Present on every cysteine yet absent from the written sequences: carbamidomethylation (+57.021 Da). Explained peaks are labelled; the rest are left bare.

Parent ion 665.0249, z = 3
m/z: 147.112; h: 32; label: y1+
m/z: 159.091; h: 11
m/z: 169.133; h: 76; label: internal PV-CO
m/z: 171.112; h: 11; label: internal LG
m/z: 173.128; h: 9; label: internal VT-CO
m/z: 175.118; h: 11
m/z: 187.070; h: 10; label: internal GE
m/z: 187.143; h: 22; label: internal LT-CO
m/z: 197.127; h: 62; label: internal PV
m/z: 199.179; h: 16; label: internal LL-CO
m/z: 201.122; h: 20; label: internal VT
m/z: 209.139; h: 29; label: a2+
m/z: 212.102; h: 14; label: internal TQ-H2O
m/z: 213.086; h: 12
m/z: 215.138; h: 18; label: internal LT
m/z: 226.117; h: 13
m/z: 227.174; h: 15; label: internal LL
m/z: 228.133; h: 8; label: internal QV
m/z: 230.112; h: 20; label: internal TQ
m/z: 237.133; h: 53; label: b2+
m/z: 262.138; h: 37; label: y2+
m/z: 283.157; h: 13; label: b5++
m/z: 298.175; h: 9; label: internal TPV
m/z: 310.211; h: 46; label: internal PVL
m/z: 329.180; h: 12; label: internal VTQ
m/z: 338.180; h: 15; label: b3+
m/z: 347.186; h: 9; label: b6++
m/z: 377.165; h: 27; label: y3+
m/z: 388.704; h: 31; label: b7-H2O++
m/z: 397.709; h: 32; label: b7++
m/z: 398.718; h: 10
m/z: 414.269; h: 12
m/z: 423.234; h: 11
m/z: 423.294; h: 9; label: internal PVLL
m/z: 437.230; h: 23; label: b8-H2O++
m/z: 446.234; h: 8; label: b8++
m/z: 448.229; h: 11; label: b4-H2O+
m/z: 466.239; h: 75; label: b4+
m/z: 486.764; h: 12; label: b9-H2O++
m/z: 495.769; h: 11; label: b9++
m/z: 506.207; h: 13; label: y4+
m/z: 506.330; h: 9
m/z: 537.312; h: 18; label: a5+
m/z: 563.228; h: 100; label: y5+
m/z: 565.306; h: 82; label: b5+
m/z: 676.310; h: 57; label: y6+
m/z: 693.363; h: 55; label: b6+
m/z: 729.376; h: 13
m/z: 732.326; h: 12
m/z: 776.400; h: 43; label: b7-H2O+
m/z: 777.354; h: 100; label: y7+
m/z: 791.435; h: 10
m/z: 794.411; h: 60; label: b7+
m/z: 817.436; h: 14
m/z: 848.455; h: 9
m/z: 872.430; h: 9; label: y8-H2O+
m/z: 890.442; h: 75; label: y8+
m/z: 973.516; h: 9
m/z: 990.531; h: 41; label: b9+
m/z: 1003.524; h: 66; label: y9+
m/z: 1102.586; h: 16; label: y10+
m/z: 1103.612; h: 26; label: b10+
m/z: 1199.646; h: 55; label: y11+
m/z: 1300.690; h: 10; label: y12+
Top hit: HVTQVQTPVLLTLGEDDK [0.99]
Mass error: +0.1 ppm
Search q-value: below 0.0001
From protein: Acylamino-acid-releasing enzyme (apeh, A0A671UZN5)
Position in protein: 679-696

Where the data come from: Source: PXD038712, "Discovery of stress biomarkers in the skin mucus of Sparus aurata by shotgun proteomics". Organism of origin: Sparus aurata. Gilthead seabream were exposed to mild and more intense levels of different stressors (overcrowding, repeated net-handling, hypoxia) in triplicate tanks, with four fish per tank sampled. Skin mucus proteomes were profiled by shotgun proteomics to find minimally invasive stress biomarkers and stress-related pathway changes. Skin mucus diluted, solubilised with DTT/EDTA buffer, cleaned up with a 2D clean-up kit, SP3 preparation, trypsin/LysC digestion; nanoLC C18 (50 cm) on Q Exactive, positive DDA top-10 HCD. The sample: material: skin mucus; treatment: hypoxia. The protease used was trypsin. Acquisition instrument: Q Exactive.